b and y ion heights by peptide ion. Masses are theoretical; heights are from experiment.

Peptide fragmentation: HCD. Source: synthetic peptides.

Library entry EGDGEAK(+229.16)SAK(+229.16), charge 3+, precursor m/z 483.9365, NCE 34
• 187.071/18% b2
• 302.098/7% b3
• 376.276/38% y1
• 446.305/59% y4(2+)
• 447.313/25% y2
• 481.824/100% y5(2+)
• 534.345/65% y3
• 546.345/14% y6(2+)
• 574.856/28% y7(2+)
• 632.369/21% y8(2+)
• 660.880/13% y9(2+)

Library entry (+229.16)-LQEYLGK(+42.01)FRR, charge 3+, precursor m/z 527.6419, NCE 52
• 166.114/2% y2(2+)
• 175.119/90% y1
• 239.648/2% y3(2+)
• 324.701/1% y4(2+)
• 331.220/2% y2
• 343.254/100% b1
• 353.211/3% y5(2+)
• 409.753/2% y6(2+)
• 471.313/91% b2
• 478.288/2% y3
• 491.285/3% y7(2+)
• 600.355/57% b3
• 705.415/2% y5
• 763.419/6% b4
• 818.500/1% y6

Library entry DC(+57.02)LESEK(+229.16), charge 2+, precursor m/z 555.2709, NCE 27
• 276.065/74% b2
• 376.276/30% y1
• 389.149/32% b3
• 505.318/26% y2
• 518.192/19% b4
• 592.350/100% y3
• 721.393/79% y4
• 834.477/43% y5

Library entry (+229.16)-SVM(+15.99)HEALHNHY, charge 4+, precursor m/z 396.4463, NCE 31
• 182.081/43% y1
• 285.625/14% y4(2+)
• 317.202/59% b1
• 319.140/29% y2
• 340.826/9% y8(3+)
• 350.686/17% b4(2+)
• 384.201/7% b8(3+)
• 415.207/32% b5(2+)
• 416.271/100% b2
• 433.183/27% y3
• 442.206/6% y7(2+)
• 450.726/33% b6(2+)
• 507.268/7% b7(2+)
• 510.736/23% y8(2+)
• 563.306/20% b3
• 570.242/18% y4
• 632.819/6% b9(2+)
• 683.326/5% y5
• 754.363/11% y6
• 883.406/8% y7
• 1013.529/6% b7

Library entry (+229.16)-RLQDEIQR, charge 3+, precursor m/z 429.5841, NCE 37
• 175.119/100% y1
• 193.639/6% b1(2+)
• 250.181/4% b2(2+)
• 303.178/23% y2
• 371.724/47% b4(2+)
• 386.271/6% b1
• 416.262/22% y3
• 436.245/52% b5(2+)
• 492.787/8% b6(2+)
• 499.355/8% b2
• 545.304/30% y4
• 556.817/11% b7(2+)
• 660.331/19% y5
• 788.390/5% y6
• 871.484/12% b5
• 901.474/6% y7

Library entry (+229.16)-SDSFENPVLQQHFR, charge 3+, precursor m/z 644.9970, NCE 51
• 175.119/31% y1
• 230.127/1% y3(2+)
• 317.202/14% b1
• 322.187/14% y2
• 432.229/100% b2
• 459.246/8% y3
• 519.261/77% b3
• 587.305/5% y4
• 666.330/29% b4
• 715.363/6% y5
• 795.372/27% b5
• 828.448/10% y6
• 909.415/12% b6
• 927.516/2% y7
• 1024.569/2% y8

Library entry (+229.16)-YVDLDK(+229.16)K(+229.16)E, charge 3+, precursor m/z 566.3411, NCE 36
• 393.234/27% b1
• 431.792/100% y3(2+)
• 489.305/6% y4(2+)
• 492.302/14% b2
• 505.318/10% y2
• 545.847/84% y5(2+)
• 596.853/6% b6(2+)
• 603.361/17% y6(2+)
• 607.329/58% b3
• 652.895/23% y7(2+)
• 720.413/5% b4
• 835.440/34% b5

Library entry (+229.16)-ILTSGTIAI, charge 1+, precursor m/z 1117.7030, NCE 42
• 203.139/1% y2
• 343.254/100% b1
• 456.338/47% b2
• 557.386/22% b3
• 644.418/12% b4
• 701.440/19% b5
• 802.487/9% b6
• 915.571/1% b7

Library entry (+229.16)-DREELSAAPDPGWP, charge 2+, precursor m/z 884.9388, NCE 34
• 116.071/7% y1
• 302.150/4% y2
• 345.197/5% b1
• 359.171/1% y3
• 456.224/7% y4
• 501.298/1% b2
• 515.772/8% b7(2+)
• 551.291/22% b8(2+)
• 599.817/3% b9(2+)
• 630.341/1% b3
• 657.330/100% b10(2+)
• 705.857/4% b11(2+)
• 734.367/24% b12(2+)
• 759.383/3% b4
• 827.407/7% b13(2+)
• 872.468/1% b5
• 959.500/1% b6
• 1030.537/6% b7
• 1101.574/14% b8
• 1313.653/23% b10
• 1467.728/7% b12

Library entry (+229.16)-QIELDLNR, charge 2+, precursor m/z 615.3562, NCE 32
• 175.119/33% y1
• 289.162/3% y2
• 358.229/28% b1
• 402.246/87% y3
• 471.313/13% b2
• 517.273/4% y4
• 600.355/27% b3
• 630.357/15% y5
• 713.440/11% b4
• 759.400/9% y6
• 828.466/100% b5
• 872.484/20% y7
• 1055.593/15% b7

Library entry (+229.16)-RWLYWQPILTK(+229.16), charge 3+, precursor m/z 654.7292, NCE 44
• 193.639/8% b1(2+)
• 286.679/7% b2(2+)
• 343.221/16% b3(2+)
• 376.276/74% y1
• 386.271/26% b1
• 424.753/34% b4(2+)
• 477.323/100% y2
• 517.792/27% b5(2+)
• 581.822/46% b6(2+)
• 590.407/98% y3
• 630.348/7% b7(2+)
• 685.435/14% b3
• 686.890/2% b8(2+)
• 703.492/23% y4
• 800.544/42% y5
• 848.498/29% b4
• 928.603/1% y6
• 1034.577/15% b5
• 1162.636/7% b6